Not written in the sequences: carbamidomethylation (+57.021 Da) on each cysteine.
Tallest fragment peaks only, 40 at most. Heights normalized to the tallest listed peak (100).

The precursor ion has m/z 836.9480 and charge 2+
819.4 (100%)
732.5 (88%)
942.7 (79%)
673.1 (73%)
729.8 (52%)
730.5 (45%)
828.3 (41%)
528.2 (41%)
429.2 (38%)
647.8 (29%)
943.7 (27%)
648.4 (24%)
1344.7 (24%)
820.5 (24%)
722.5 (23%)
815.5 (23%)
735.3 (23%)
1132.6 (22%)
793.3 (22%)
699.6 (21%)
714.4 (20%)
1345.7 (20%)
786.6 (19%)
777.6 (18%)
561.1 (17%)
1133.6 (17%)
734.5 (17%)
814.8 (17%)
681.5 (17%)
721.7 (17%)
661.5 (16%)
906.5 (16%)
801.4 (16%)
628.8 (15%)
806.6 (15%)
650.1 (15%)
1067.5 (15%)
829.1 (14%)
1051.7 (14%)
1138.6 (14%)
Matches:
1) TLNPDLIRKQDATST, probability 0.99
Elemental formula: C70H121N21O26; Monoisotopic mass: 1671.8792 Da; Precursor error: +1.4 ppm; Explained intensity: 28%; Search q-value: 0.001; Precursor neutral mass: 1671.881 Da; Termini: one end was not made by the enzyme; Stretches of unproven order: P4-D5, L6-K9, Q10-T15
Peak annotations: 1132.6 y(10), 1344.7 y(12), 673.1 y(12)^2, 729.8 y(13)^2, 786.6 y(14)^2, 1051.7 b(9), 777.6 b(14)^2 or y(14)-H2O^2, 906.5 y(8) or b(8)-NH3, 828.3 precursor-H2O^2, 1133.6 y(10) 13C, 1345.7 y(12) 13C

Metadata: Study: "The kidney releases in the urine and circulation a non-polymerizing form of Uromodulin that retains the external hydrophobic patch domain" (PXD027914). The origin of the sample is Homo sapiens. Recorded for this sample: method: Orbitrap Fusion Lumos, chymotrypsin digest, CID. Digestion of the proteins employed chymotrypsin. Fragmentation by CID. Low-resolution MS/MS; allow 0.5 m/z on fragment masses.